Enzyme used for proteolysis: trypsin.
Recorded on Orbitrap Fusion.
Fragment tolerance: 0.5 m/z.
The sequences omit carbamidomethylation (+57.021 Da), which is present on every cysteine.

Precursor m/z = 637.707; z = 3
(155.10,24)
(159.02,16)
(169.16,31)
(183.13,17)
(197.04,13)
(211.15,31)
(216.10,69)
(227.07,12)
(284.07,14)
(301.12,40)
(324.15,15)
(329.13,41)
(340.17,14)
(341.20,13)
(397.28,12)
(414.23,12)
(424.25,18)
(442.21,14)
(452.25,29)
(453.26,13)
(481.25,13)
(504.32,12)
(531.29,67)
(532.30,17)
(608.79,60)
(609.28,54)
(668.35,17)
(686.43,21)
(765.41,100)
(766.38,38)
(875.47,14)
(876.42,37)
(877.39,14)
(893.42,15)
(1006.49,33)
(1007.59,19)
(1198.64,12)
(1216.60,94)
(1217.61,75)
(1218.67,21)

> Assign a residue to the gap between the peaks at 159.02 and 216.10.
For a gap of 57.08, the match is glycine (G), with residue mass 57.02.

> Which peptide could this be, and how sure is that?
1) TGGLLGPVPLIQPHPSISK (0.99)

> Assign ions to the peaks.
531.29: y5 | 668.35: y6 +H | 765.41: y7 +P | 893.42: y8 +Q | 1006.49: y9 +I | 1216.60: y11 +PL | 608.79: y11²⁺ | 159.02: b2 +TG | 216.10: b3 +G | 329.13: b4 +L | 442.21: b5 +L | 875.47: y8-H2O | 1198.64: y11-H2O | 424.25: b5-H2O | 481.25: b6-H2O | 301.12: a4 | 414.23: a5 | 532.30: y5+i | 766.38: y7+i | 1007.59: y9+i | 1217.61: y11+i